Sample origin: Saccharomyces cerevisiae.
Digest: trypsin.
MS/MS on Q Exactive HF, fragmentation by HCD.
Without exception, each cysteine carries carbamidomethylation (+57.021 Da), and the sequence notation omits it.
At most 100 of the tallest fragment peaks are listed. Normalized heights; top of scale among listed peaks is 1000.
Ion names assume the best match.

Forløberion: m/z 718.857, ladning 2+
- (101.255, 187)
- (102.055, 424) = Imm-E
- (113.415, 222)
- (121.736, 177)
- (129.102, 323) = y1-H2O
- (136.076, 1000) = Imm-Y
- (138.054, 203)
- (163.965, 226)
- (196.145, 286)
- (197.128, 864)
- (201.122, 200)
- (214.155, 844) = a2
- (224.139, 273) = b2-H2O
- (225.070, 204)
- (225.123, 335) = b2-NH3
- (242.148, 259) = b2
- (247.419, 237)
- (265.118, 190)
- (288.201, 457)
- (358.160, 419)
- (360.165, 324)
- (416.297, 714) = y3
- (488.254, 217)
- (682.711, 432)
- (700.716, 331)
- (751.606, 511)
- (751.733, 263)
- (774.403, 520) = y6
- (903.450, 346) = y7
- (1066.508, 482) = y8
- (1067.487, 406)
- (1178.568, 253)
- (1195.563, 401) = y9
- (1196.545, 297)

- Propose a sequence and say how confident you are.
  QLEYEENDLRK [99%]

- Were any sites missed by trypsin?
  Uncut after R10; total 1.

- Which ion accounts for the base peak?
  The ion observed at m/z 136.076 is Imm-Y. It represents the immonium ion of tyrosine.